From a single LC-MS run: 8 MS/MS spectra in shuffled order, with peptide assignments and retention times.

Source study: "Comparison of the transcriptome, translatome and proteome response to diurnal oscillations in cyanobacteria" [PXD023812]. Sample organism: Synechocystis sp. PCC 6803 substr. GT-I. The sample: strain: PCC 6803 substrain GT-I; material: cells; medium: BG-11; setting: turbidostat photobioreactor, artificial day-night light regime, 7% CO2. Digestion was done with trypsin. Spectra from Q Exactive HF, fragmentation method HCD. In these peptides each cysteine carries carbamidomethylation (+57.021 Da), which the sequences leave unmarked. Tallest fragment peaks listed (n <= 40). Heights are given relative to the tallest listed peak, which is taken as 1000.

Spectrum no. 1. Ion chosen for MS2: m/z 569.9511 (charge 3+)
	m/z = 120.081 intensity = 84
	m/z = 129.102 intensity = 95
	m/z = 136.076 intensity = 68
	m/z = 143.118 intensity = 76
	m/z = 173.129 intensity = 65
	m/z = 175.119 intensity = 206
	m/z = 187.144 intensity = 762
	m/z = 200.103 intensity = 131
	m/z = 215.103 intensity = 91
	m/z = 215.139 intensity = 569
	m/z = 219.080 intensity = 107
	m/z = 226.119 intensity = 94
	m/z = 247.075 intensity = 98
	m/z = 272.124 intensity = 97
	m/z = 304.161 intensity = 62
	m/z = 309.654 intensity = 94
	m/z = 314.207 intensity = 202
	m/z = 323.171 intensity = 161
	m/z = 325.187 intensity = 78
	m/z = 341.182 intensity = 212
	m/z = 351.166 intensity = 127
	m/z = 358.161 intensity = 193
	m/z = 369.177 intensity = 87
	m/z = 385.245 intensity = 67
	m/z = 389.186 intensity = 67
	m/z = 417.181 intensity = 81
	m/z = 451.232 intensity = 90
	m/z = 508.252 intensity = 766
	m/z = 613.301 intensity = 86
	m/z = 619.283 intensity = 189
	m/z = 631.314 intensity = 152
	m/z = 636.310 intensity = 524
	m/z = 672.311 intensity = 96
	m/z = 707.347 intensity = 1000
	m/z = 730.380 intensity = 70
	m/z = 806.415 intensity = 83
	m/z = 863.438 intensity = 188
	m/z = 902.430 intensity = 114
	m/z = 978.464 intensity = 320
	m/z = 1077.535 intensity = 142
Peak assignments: 175.119: y(1) +R, 304.161: y(2) +E, 451.232: y(3) +F, 226.119: y(3)++, 508.252: y(4) +G, 636.310: y(5) +Q, 707.347: y(6) +A, 806.415: y(7) +V, 863.438: y(8) +G, 978.464: y(9) +D, 1077.535: y(10) +V, 215.139: b(2) +TL, 314.207: b(3) +V, 385.245: b(4) +A, 631.314: b(6) +N[+0.9840]M, 730.380: b(7) +V, 902.430: b(9) +DG, 619.283: y(5)-NH3, 309.654: y(5)-H2O++, 613.301: b(6)-H2O, 187.144: a(2), 200.103: internal-AQ, 215.103: internal-VD, 219.080: internal-N[+0.9840]M-CO, 247.075: internal-N[+0.9840]M, 272.124: internal-VDG, 417.181: internal-VAN[+0.9840]M, 120.081: immonium F
Leading candidate: TLVAN[+0.9840]MVDGVAQGFER (prob. 95%)
Retention time: 51.3 min

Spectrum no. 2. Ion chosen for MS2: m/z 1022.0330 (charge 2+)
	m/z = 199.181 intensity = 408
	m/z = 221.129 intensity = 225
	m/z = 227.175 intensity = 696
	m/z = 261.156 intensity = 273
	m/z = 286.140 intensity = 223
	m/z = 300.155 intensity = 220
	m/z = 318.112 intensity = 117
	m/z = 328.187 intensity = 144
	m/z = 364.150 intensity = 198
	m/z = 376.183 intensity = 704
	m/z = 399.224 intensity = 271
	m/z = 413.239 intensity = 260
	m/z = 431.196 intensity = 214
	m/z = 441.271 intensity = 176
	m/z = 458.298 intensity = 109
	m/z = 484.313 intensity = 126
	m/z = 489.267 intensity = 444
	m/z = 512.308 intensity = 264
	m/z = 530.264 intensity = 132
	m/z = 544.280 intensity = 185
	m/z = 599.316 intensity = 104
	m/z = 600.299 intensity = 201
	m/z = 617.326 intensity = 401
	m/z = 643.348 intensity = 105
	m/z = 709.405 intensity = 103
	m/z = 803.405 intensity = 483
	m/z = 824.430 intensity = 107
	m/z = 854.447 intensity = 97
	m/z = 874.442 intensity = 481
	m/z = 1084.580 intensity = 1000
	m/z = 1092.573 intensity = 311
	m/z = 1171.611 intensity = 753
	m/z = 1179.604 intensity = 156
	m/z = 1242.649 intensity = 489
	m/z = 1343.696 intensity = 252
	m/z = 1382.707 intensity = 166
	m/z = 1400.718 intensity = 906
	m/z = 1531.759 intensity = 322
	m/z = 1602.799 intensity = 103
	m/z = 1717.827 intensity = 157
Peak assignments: 261.156: y(3) +GGK, 376.183: y(4) +N[+0.9840], 489.267: y(5) +L, 617.326: y(6) +Q, 803.405: y(7) +W, 874.442: y(8) +A, 1084.580: y(10) +PI, 1171.611: y(11) +S, 1242.649: y(12) +A, 1343.696: y(13) +T, 1400.718: y(14) +G, 1531.759: y(15) +M, 1602.799: y(16) +A, 1717.827: y(17) +D, 227.175: b(2) +LL, 441.271: b(4) +VD, 512.308: b(5) +A, 643.348: b(6) +M, 600.299: y(6)-NH3, 1382.707: y(14)-H2O, 854.447: b(9)-H2O, 199.181: a(2), 484.313: a(5), 286.140: internal-VDA, 318.112: internal-DAM, 328.187: internal-LVD, 399.224: internal-LVDA, 709.405: internal-PIAWQL
Leading candidate: LLVDAMGTASPIAWQLN[+0.9840]GGK (prob. 99%)
Retention time: 61.8 min

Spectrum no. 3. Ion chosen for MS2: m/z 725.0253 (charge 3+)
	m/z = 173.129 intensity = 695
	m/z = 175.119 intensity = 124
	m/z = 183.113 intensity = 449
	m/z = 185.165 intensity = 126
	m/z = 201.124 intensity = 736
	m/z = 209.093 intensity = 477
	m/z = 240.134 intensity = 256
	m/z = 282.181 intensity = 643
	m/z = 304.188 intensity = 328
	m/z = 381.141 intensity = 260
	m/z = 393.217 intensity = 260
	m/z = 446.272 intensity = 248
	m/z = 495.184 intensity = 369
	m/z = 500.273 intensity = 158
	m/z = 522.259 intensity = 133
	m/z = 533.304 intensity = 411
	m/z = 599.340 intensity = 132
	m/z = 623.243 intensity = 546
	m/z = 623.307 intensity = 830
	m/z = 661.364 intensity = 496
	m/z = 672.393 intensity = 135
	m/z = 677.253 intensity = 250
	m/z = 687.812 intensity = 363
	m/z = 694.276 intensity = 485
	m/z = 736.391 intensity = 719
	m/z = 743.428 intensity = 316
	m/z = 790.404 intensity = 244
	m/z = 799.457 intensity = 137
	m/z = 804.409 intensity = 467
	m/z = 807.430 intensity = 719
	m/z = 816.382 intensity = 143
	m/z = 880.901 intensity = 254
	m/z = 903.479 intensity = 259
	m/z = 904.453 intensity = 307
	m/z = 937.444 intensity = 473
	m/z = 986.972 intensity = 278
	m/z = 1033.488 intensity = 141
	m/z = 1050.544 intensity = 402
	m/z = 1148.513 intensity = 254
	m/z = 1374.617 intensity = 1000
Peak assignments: 175.119: y(1) +R, 446.272: y(4) +GTL, 533.304: y(5) +S, 661.364: y(6) +Q, 790.404: y(7) +E, 904.453: y(8) +N, 1033.488: y(9) +E, 1148.513: y(10) +N[+0.9840], 1374.617: y(12) +PE, 687.812: y(12)++, 816.382: y(14)++ +KE, 880.901: y(15)++ +E, 937.444: y(16)++ +L, 986.972: y(17)++ +V, 201.124: b(2) +VT, 799.457: b(7), 183.113: b(2)-H2O, 282.181: b(3)-H2O, 173.129: a(2), 500.273: internal-LEKE
Leading candidate: VTVLEKEPEN[+0.9840]ENEQSGTLR (prob. 98%)
Retention time: 28.7 min

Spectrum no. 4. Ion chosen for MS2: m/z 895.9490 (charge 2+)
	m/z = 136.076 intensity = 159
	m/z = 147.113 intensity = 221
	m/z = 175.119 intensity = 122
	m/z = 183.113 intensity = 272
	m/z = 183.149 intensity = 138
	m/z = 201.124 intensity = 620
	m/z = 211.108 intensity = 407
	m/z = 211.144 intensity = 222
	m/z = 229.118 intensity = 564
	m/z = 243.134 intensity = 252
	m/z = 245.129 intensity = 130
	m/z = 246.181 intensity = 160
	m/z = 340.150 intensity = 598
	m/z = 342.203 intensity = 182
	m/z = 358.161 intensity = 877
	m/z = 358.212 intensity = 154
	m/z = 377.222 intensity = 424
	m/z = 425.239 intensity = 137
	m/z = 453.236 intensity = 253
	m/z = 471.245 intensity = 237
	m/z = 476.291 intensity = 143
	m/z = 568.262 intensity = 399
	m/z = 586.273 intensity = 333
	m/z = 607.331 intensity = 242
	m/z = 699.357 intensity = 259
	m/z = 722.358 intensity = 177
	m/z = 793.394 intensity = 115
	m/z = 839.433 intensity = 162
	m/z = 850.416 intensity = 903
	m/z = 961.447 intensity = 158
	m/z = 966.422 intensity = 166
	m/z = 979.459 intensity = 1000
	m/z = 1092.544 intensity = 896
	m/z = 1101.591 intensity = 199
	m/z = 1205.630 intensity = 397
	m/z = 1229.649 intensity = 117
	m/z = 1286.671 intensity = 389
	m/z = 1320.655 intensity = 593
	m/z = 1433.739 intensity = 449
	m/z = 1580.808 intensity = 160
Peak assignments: 147.113: y(1) +K, 246.181: y(2) +V, 377.222: y(3) +M, 476.291: y(4) +V, 607.331: y(5) +M, 722.358: y(6) +D, 793.394: y(7) +A, 850.416: y(8) +G, 979.459: y(9) +E, 1092.544: y(10) +L, 1205.630: y(11) +L, 1320.655: y(12) +D, 1433.739: y(13) +L, 229.118: b(2) +EV, 358.161: b(3) +E, 471.245: b(4) +L, 586.273: b(5) +D, 699.357: b(6) +L, 961.447: y(9)-H2O, 211.108: b(2)-H2O, 340.150: b(3)-H2O, 453.236: b(4)-H2O, 568.262: b(5)-H2O, 201.124: a(2), 243.134: internal-EL, 342.203: internal-VEL
Leading candidate: EVELDLLEGADMVMVK (prob. 99%)
Retention time: 64.8 min

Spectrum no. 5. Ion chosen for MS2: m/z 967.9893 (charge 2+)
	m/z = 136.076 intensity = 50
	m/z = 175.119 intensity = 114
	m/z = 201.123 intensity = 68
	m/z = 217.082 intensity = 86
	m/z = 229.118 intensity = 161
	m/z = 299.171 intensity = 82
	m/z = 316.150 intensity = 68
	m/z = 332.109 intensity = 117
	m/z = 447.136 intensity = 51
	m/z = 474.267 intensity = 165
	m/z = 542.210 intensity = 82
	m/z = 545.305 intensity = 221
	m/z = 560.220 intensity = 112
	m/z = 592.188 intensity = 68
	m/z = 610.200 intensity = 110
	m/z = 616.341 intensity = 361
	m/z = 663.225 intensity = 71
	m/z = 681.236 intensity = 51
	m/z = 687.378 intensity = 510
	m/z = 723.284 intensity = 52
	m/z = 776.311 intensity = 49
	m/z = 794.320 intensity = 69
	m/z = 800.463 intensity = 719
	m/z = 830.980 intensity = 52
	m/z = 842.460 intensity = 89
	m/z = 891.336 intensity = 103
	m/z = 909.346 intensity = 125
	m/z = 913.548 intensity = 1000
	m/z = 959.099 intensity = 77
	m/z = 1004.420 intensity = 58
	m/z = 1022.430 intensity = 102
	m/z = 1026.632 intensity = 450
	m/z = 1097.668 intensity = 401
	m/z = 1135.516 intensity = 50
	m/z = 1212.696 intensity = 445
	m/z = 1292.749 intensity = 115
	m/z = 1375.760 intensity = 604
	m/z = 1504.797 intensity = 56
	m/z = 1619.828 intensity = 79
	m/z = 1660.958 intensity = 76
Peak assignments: 175.119: y(1) +R, 474.267: y(4) +GLE, 545.305: y(5) +A, 616.341: y(6) +A, 687.378: y(7) +A, 800.463: y(8) +L, 913.548: y(9) +I, 1026.632: y(10) +I, 1097.668: y(11) +A, 1212.696: y(12) +D, 1375.760: y(13) +Y, 1504.797: y(14) +E, 1619.828: y(15) +N[+0.9840], 229.118: b(2) +LD, 316.150: b(3) +S, 560.220: b(5) +N[+0.9840]E, 723.284: b(6) +Y, 909.346: b(8) +DA, 1022.430: b(9) +I, 1135.516: b(10) +I, 542.210: b(5)-H2O, 891.336: b(8)-H2O, 1004.420: b(9)-H2O, 201.123: a(2), 332.109: internal-SN[+0.9840]E, 447.136: internal-DSN[+0.9840]E, 136.076: immonium Y
Leading candidate: LDSN[+0.9840]EYDAIILAAAGLER (prob. 99%)
Retention time: 70.3 min

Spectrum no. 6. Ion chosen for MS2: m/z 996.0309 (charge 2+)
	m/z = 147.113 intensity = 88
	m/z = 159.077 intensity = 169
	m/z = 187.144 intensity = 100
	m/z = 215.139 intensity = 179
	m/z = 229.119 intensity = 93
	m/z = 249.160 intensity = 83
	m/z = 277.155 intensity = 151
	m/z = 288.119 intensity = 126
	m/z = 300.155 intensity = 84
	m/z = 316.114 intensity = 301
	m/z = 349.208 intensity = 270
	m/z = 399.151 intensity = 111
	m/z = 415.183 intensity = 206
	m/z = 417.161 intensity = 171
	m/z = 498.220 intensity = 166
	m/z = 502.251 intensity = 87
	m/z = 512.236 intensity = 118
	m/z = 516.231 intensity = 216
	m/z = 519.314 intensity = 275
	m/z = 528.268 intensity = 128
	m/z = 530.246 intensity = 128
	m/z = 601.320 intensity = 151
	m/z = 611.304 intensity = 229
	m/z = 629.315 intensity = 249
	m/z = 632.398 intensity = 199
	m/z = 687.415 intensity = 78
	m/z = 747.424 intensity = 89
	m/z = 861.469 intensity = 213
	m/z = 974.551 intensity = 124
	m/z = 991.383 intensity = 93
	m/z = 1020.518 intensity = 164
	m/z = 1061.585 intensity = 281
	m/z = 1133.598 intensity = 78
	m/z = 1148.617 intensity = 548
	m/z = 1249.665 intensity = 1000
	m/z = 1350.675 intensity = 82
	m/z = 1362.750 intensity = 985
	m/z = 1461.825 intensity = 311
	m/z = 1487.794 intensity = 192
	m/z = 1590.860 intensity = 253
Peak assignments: 147.113: y(1) +K, 349.208: y(3) +TT, 519.314: y(5) +GI, 632.398: y(6) +L, 747.424: y(7) +D, 861.469: y(8) +N, 974.551: y(9) +L, 1061.585: y(10) +S, 1148.617: y(11) +S, 1249.665: y(12) +T, 1362.750: y(13) +L, 1461.825: y(14) +V, 1590.860: y(15) +E, 215.139: b(2) +IT, 530.246: b(5) +N[+0.9840]AE, 629.315: b(6) +V, 512.236: b(5)-H2O, 611.304: b(6)-H2O, 187.144: a(2), 502.251: a(5), 601.320: a(6), 229.119: internal-EV, 288.119: internal-TN[+0.9840]A, 300.155: internal-AEV, 316.114: internal-N[+0.9840]AE, 415.183: internal-N[+0.9840]AEV, 417.161: internal-TN[+0.9840]AE
Leading candidate: ITN[+0.9840]AEVLTSSLNDLGITTK (prob. 95%)
Retention time: 63.2 min

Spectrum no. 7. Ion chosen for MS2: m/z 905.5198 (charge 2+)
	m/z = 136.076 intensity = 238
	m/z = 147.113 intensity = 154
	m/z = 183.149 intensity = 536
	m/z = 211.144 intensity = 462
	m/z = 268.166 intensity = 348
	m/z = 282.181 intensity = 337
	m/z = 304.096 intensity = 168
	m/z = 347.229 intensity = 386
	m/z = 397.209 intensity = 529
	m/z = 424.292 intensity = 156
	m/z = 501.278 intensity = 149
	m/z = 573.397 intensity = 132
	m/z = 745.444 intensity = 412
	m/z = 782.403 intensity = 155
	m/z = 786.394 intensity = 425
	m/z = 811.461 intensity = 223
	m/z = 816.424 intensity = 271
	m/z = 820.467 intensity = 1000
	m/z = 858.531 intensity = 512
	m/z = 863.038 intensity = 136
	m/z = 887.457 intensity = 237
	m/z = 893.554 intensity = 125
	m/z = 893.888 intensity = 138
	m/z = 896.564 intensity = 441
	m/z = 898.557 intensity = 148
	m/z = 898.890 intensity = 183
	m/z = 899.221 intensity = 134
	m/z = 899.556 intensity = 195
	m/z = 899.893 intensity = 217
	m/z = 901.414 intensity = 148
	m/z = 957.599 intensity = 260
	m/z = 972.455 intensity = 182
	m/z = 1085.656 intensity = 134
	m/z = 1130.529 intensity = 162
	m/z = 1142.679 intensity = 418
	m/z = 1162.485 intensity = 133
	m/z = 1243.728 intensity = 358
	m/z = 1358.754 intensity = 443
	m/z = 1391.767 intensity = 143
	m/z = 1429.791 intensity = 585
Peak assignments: 147.113: y(1) +K, 347.229: y(3) +SL, 573.397: y(5) +LI, 745.444: y(7) +GD, 858.531: y(8) +L, 957.599: y(9) +V, 1085.656: y(10) +Q, 1142.679: y(11) +G, 1243.728: y(12) +T, 1358.754: y(13) +D, 1429.791: y(14) +A, 820.467: y(16)++ +PL, 268.166: b(3) +GLP, 811.461: y(16)-H2O++, 183.149: internal-LP-CO, 211.144: internal-LP, 282.181: internal-PLA, 397.209: internal-PLAD
Leading candidate: GLPLADTGQVLGDLISLK (prob. 99%)
Retention time: 69.7 min

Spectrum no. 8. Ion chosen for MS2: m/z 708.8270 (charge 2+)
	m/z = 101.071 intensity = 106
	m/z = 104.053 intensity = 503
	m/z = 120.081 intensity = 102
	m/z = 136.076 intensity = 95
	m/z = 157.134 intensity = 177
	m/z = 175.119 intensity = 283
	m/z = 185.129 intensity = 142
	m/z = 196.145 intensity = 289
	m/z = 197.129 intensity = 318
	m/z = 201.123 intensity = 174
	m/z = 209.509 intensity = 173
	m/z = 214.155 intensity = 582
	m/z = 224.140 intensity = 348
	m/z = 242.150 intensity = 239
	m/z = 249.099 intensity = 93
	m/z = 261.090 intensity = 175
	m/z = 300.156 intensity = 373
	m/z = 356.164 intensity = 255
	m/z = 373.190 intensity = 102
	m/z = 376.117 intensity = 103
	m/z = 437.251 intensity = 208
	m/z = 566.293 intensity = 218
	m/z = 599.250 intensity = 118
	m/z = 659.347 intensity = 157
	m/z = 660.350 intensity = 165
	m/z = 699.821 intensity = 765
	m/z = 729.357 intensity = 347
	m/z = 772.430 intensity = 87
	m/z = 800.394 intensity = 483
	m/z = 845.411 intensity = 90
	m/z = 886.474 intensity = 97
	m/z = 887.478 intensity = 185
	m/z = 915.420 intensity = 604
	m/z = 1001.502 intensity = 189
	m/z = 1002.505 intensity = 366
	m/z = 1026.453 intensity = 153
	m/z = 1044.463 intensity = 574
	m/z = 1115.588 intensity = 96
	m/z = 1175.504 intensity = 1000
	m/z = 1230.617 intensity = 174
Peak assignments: 175.119: y(1) +R, 437.251: y(3) +YV, 566.293: y(4) +E, 729.357: y(5) +Y, 800.394: y(6) +A, 915.420: y(7) +D, 1044.463: y(8) +E, 1175.504: y(9) +M, 242.150: b(2) +QL, 373.190: b(3) +M, 1026.453: y(8)-H2O, 224.140: b(2)-H2O, 356.164: b(3)-NH3, 599.250: b(5)-H2O, 101.071: a(1), 214.155: a(2), 699.821: precursor-H2O++, 261.090: internal-ME, 376.117: internal-MED, 104.053: immonium M, 136.076: immonium Y
Leading candidate: QLMEDAYEYVR (prob. 99%)
Retention time: 43.0 min